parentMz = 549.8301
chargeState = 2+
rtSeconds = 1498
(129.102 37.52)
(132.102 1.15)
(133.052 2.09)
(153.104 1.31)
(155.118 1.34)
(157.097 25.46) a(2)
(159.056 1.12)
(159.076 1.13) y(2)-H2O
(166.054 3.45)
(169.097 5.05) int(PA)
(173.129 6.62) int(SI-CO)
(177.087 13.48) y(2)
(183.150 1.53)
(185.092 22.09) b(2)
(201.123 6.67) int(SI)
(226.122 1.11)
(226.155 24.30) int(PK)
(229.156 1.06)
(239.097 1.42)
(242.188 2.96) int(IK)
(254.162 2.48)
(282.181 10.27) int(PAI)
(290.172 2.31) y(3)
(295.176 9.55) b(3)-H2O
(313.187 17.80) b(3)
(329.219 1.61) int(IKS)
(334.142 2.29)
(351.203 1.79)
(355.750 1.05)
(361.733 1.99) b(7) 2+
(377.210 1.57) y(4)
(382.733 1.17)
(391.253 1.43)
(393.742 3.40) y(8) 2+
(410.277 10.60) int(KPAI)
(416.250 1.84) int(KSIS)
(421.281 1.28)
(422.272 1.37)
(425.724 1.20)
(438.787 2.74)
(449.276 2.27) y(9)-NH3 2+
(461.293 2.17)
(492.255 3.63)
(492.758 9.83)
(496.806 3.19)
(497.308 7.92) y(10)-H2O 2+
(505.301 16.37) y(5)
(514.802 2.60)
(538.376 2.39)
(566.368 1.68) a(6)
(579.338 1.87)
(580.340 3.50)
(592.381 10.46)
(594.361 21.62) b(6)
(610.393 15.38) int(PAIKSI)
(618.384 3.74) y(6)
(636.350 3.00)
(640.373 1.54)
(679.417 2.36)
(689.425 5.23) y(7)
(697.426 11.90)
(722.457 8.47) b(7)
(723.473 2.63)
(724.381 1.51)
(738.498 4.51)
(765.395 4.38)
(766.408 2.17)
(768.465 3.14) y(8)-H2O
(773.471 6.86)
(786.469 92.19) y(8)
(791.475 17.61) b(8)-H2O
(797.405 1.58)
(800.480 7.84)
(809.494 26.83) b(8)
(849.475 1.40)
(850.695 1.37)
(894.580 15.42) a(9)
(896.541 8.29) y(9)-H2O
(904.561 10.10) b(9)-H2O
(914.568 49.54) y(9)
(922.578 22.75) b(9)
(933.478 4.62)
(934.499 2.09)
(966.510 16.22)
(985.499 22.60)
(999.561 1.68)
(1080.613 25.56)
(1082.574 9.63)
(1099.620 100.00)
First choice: SPKPAIKSISA
Chance of being right: 0.99
Formula: C49H87N13O15 | Share of listed intensity explained: 59% | Cleavages seen: 8 of 10 | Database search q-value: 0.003 | Protein match: Protein MCM10 homolog (MCM10, Q7L590) | Protein's organism: Homo sapiens

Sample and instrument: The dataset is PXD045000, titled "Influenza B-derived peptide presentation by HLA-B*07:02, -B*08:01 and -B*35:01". Source organism: Homo sapiens. Recorded for this sample: strain: C1R.B*07:02; material: B-lymphoblastoid cells; genotype: transfected with HLA-B*07:02; treatment: uninfected; extract: HLA class I peptides immunopurified with W6/32 antibody; fraction: pool 9. Measurement was carried out with no protease digestion. Acquisition was done on Q Exactive.